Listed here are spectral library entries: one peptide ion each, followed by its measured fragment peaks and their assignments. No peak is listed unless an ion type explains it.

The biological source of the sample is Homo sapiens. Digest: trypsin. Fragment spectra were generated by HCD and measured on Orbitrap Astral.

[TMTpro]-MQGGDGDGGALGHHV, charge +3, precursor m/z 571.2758
110.071 [39] = imm(H)
115.050 [8] = internal GG
145.060 [5] = internal GD-CO
158.092 [4] = internal QG-CO
167.093 [4] = internal GH-CO
173.055 [22] = internal GD
186.087 [7] = internal QG
195.087 [5] = internal GH
230.076 [22] = internal GGD
255.144 [58] = y2
275.125 [9] = internal HH
281.657 [7] = y5²⁺
288.082 [5] = internal DGD
305.213 [15] = tag ion
308.171 [6] = internal LGH
332.145 [5] = internal GHH
374.197 [8] = y8²⁺
392.204 [10] = y3
408.260 [19] = a1
431.212 [5] = y4-H2O
436.255 [100] = b1
445.228 [8] = internal LGHH
449.225 [24] = y4
536.318 [6] = a2
562.308 [16] = y5
564.312 [42] = b2
604.307 [8] = b3-NH3
621.333 [18] = b3
633.346 [8] = y6
661.330 [9] = b4-NH3
678.357 [13] = b4
690.368 [7] = y7
747.389 [16] = y8
793.384 [12] = b5
850.407 [5] = b6
965.438 [6] = b7
Conf.: firm, 99%

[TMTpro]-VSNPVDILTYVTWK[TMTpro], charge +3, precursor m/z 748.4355
136.075 [17] = imm(Y)
159.092 [11] = imm(W)
201.122 [5] = internal VT
237.124 [6] = internal TY-CO
265.116 [7] = internal TY
305.213 [7] = tag ion
312.154 [39] = internal PVD
404.286 [7] = b1
425.241 [6] = internal PVDI
451.318 [33] = y1
491.314 [9] = b2
587.349 [8] = b3-H2O
605.357 [100] = b3
637.399 [42] = y2
738.442 [32] = y3
837.522 [9] = y4
916.501 [52] = b6
1000.585 [5] = y5
1029.580 [12] = b7
1101.641 [5] = y6
Conf.: firm, 99%

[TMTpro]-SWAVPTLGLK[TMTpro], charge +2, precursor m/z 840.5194
305.213 [21] = tag ion
364.249 [12] = a1
369.212 [11] = internal AVPT
392.244 [43] = b1
451.319 [42] = y1
550.328 [19] = a2
564.404 [39] = y2
578.328 [36] = b2
621.364 [22] = a3
621.422 [41] = y3
649.360 [59] = b3
720.432 [25] = a4
748.426 [100] = b4
835.549 [22] = y5
932.615 [79] = y6
Conf.: firm, 99%

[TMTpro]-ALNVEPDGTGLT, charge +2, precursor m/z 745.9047
270.108 [19] = internal PDG
348.258 [22] = a1
376.249 [46] = b1
489.336 [38] = b2
603.378 [100] = b3
642.312 [10] = y7-H2O
660.315 [9] = y7
702.449 [48] = b4
736.899 [19] = precursor-H2O²⁺
831.487 [92] = b5
1258.674 [28] = b10
Conf.: firm, 99%